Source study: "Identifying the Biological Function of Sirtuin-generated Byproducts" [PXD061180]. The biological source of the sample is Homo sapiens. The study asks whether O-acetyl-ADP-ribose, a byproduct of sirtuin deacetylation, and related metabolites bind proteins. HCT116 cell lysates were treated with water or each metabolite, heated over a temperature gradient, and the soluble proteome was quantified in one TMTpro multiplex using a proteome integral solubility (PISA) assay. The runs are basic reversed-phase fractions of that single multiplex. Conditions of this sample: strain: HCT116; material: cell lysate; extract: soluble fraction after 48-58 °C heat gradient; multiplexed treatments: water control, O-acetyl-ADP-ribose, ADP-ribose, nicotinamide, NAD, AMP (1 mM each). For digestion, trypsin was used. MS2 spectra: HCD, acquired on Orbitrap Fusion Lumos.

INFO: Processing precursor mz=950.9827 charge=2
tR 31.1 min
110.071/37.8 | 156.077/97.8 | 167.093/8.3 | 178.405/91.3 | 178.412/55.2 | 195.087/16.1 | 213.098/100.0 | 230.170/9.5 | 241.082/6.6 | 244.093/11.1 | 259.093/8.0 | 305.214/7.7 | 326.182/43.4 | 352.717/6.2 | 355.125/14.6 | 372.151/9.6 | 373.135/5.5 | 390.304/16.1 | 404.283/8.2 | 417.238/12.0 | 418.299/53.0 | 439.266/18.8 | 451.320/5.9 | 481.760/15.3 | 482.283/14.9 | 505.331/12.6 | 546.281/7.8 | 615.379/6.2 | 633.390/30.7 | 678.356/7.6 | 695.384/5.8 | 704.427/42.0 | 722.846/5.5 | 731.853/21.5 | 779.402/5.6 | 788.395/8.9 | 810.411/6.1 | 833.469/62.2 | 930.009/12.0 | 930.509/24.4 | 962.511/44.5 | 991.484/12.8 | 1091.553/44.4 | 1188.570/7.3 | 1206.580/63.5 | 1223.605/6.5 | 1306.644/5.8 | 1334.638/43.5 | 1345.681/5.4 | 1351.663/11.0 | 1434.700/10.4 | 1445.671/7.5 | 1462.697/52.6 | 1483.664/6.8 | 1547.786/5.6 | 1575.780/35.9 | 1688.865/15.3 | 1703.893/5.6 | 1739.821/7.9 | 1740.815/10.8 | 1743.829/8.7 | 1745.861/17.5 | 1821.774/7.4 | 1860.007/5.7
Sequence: (tmtpro)-ISQAEEEDQQLLGH (confidence 0.99)
Modified residues: a TMTpro tag on the N-terminus | Monoisotopic mass: 1899.9499 Da | Error: +0.5 ppm | Cleavages seen: 13 of 13 | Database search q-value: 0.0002 | Source protein: Adenosine 5'-monophosphoramidase HINT2 (HINT2, Q9BX68) | Order not shown by the fragments: none
Peaks accounted for: 110.071: immonium H | 156.077: y(1) | 195.087: y(2)-H2O | 213.098: y(2) | 241.082: int. EE-H2O | 244.093: int. DQ | 259.093: int. EE | 305.214: intact tag | 326.182: y(3) | 355.125: int. EDQ-H2O | 372.151: int. DQQ | 373.135: int. EDQ | 390.304: a(1) | 418.299: b(1) | 439.266: y(4) | 505.331: b(2) | 615.379: b(3)-H2O | 633.390: b(3) | 678.356: y(6)-NH3 | 695.384: y(6) | 704.427: b(4) | 810.411: y(7) | 833.469: b(5) | 962.511: b(6) | 1091.553: b(7) | 1188.570: b(8)-H2O | 1206.580: b(8) | 1306.644: a(9) | 1334.638: b(9) | 1434.700: a(10) | 1445.671: b(10)-NH3 | 1462.697: b(10) | 1483.664: y(13) | 1547.786: a(11) | 1575.780: b(11) | 1688.865: b(12)